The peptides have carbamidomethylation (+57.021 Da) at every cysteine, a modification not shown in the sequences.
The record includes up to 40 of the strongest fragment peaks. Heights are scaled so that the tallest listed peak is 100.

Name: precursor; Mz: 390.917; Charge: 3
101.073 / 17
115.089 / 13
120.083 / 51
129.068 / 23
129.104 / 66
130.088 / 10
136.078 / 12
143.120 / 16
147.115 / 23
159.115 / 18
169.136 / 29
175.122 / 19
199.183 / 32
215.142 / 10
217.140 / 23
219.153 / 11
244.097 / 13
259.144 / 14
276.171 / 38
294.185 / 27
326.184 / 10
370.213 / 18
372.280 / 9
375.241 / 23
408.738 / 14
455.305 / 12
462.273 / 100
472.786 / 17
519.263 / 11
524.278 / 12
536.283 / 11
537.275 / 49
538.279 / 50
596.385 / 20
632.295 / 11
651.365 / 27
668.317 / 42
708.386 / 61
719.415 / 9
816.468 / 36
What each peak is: y1 at 175.122, y2 at 276.171, y3 at 375.241, y4 at 462.273, y7 at 719.415, y8 at 816.468, y8++ at 408.738, y9++ at 472.786, b6 at 596.385, y2-NH3 at 259.144, b3-H2O++ at 169.136, a2 at 199.183, int. KPSG at 370.213
Leading candidate: LIKPSGISVTR
Reliability: secure
Chemical formula: C52H95N15O15
Calculated monoisotopic mass: 1169.7132 Da
Explained intensity: 37%
Bond coverage: 8 of 10
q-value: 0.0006

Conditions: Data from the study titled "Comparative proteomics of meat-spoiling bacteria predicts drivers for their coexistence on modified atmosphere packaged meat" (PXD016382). Sample conditions: material: bacterial cells; medium: meat simulation medium; time: exponential growth phase. For digestion, trypsin was used. Instrument used: Q Exactive HF-X. Fragmentation used: HCD.